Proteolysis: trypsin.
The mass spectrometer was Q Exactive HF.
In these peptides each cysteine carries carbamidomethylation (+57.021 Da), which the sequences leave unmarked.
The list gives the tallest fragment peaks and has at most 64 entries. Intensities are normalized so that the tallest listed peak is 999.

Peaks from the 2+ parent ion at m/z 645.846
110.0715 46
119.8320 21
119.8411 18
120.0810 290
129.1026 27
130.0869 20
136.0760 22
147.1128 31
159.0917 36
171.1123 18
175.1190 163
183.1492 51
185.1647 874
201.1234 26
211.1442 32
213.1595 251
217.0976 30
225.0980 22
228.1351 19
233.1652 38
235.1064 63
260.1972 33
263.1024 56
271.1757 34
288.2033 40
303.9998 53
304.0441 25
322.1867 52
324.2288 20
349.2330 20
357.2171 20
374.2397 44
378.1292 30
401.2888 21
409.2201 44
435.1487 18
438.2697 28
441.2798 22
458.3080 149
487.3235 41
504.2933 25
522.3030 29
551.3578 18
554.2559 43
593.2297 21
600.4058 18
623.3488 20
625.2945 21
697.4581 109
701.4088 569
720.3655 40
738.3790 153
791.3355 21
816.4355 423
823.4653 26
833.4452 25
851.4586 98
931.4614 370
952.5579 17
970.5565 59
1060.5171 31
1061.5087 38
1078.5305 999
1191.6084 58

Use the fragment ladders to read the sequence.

For precursor m/z 645.846 and charge 2+: neutral mass 1289.677 Da.

y series, read from the C-terminus, beginning at water plus a proton (19.018):
y1 175.1190: +156.1012 = R
y2 288.2033: +113.0843 = L/I
y3 401.2888: +113.0855 = L/I
y4 458.3080: +57.0192 = G
y6 701.4088: +243.1008 = a gap, perhaps D + Q, or E + N, or G + W
y7 816.4355: +115.0267 = possibly D
y8 931.4614: +115.0259 = D
y9 1078.5305: +147.0691 = F
y10 1191.6084: +113.0779 = L/I
Whole peptide (MH+) minus the last y ion: 99.08 = V

Combined: VLFD[gap 115.0267][gap 243.1008]GLLR. These steps give only the mass of each gap. L is written for L/I.

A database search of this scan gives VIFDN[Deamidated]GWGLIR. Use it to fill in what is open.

N[Deamidated] weighs 115.027, for the gap of 115.0267.
GW weighs 243.101, for the gap of 243.1008.
The peptide's calculated mass is 1289.677 Da.

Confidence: very high, 99%
Labelled peaks:
175.1190: y1
288.2033: y2
401.2888: y3
458.3080: y4
701.4088: y6
816.4355: y7
931.4614: y8
1078.5305: y9
1191.6084: y10
213.1595: b2
271.1757: y2-NH3
441.2798: y4-NH3
1060.5171: y9-H2O
1061.5087: y9-NH3
185.1647: a2
171.1123: internal GL
235.1064: internal FD-CO
263.1024: internal FD
378.1292: internal FDN[Deamidated]
435.1487: internal FDN[Deamidated]G
120.0810: immonium F
159.0917: immonium W